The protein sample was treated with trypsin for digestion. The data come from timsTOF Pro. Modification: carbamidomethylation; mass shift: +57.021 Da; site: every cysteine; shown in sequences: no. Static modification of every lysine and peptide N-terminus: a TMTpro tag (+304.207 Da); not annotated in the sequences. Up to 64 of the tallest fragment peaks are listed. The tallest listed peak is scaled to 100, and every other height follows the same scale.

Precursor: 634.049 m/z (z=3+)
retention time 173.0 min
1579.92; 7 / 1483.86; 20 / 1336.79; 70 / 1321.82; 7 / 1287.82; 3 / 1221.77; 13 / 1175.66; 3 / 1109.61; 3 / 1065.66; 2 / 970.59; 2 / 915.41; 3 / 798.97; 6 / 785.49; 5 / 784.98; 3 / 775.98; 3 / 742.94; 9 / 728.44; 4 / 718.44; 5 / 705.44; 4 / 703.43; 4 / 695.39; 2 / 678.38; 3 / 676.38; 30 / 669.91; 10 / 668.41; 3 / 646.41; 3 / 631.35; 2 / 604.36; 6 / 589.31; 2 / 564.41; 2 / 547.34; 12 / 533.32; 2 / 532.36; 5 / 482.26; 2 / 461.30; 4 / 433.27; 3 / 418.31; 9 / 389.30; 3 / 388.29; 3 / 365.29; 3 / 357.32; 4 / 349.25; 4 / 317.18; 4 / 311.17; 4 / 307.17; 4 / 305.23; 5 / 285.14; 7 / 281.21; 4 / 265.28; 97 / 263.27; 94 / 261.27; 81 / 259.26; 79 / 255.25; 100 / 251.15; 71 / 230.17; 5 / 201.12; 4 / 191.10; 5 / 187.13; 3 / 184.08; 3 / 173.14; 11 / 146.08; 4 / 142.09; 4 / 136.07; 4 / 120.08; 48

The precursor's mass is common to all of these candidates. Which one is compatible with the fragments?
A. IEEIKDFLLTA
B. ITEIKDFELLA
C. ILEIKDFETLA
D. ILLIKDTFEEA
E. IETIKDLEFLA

A, i.e. IEEIKDFLLTA.

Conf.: 99%
Fragment annotation:
  120.08 immonium F
  191.10 y2
  547.34 b2
  604.36 y8-17^2
  676.38 b3
  798.97 b8^2
  1221.77 b5
  1336.79 b6
  1483.86 b7
  1579.92 b8-17